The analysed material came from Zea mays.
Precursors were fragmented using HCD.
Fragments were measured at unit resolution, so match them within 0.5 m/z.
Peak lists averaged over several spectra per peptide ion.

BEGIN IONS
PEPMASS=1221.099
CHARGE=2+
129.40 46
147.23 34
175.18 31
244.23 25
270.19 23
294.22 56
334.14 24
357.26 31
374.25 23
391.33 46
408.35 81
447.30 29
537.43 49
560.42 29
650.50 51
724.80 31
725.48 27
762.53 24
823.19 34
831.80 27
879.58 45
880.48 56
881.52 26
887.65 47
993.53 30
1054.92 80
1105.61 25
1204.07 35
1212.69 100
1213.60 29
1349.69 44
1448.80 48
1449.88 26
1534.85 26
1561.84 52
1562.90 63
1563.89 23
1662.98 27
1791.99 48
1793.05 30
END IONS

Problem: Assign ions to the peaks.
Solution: 147.23 y1; 294.22 y2; 408.35 y3; 537.43 y4; 650.50 y5; 880.48 y7; 993.53 y8; 1562.90 y13; 1054.92 y17^2; 334.14 b3; 447.30 b4; 560.42 b5; 879.58 b7; 1105.61 b9; 1349.69 b11; 1448.80 b12; 1561.84 b13; 1662.98 b14; 1791.99 b15; 391.33 y3-NH3; 762.53 y6-NH3; 881.52 y7+i; 1449.88 b12+i; 1563.89 y13+i; 1793.05 b15+i

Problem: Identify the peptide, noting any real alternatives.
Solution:
- MSDLIYRPEDEVLTELENFK (0.99)